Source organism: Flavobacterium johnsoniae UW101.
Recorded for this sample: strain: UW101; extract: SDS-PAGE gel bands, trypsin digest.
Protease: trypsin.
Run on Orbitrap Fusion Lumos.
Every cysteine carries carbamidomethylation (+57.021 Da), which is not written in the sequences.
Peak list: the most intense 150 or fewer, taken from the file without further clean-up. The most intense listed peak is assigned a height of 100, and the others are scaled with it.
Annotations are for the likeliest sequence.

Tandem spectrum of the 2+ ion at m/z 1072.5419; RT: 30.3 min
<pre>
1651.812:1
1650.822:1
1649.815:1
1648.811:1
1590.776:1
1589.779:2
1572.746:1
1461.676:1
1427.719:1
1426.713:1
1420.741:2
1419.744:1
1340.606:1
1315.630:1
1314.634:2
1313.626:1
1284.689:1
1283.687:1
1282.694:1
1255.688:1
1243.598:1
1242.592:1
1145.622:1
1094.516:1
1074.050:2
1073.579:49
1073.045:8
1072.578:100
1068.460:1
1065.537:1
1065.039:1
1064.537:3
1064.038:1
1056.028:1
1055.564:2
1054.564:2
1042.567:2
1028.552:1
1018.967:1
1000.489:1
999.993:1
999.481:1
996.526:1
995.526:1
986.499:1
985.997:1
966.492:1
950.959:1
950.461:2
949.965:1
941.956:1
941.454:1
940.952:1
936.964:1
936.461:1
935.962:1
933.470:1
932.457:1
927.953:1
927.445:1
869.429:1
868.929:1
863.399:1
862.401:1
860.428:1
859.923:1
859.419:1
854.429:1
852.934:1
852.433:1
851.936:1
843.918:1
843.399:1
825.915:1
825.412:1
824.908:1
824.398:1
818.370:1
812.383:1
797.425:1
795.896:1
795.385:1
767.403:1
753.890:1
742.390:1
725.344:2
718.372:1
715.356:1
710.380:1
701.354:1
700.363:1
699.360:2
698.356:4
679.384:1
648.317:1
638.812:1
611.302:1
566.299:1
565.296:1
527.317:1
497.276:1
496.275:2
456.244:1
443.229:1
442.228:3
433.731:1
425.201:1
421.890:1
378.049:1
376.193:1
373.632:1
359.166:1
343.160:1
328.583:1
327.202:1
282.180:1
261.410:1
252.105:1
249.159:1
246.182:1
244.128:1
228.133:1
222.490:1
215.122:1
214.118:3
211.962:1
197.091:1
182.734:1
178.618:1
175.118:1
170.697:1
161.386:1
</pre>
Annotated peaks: y2 246.18, y4 496.28, y5 611.30, y6 725.34, y7 862.40, y10 1242.59, y11 1313.63, y12 1426.71, y13 1589.78, y13^2 795.39, y14^2 851.94, b2 214.12, b3 327.20, b4 442.23, b6 718.37, b10 1145.62, b11 1282.69, b12 1419.74, b12^2 710.38, b13^2 767.40, b14 1648.81, b14^2 824.91, b16^2 949.97, y11-H2O^2 648.32, y13-NH3 1572.75, b2-NH3 197.09, b4-NH3 425.20, b6-NH3 701.35, b15-H2O^2 859.42, b16-H2O^2 940.95, b16-NH3^2 941.45, precursor-NH3^2 1064.04, NLD internal 343.16, NLDI internal 456.24, b2 13C 215.12, b4 13C 443.23, y4 13C 497.28, b14^2 13C 825.41, b14^2 13C2 825.92, b15-H2O^2 13C 859.92, b15-H2O^2 13C2 860.43, y7 13C 863.40, b16-NH3^2 13C 941.96, y10 13C 1243.60, b11 13C 1283.69, b11 13C2 1284.69, y11 13C 1314.63, y11 13C2 1315.63, b12 13C 1420.74, y12 13C 1427.72, y13 13C 1590.78, b14 13C 1649.82, b14 13C2 1650.82, b14 13C3 1651.81
Assignment: VNLDIYLASRHHNDSYVK (confident, 99%)
Chemical formula: C95H146N28O29; Calculated monoisotopic mass: 2143.0811 Da; Precursor error: -5.5 ppm; Bond coverage: 13 of 17; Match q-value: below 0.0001; From protein: Porin (Fjoh_1779, A5FJ03); Protein's organism: Flavobacterium johnsoniae; Neutral mass: 2143.069 Da; Order taken from the database: V1-N2, S9-R10, S15-Y16, V17-K18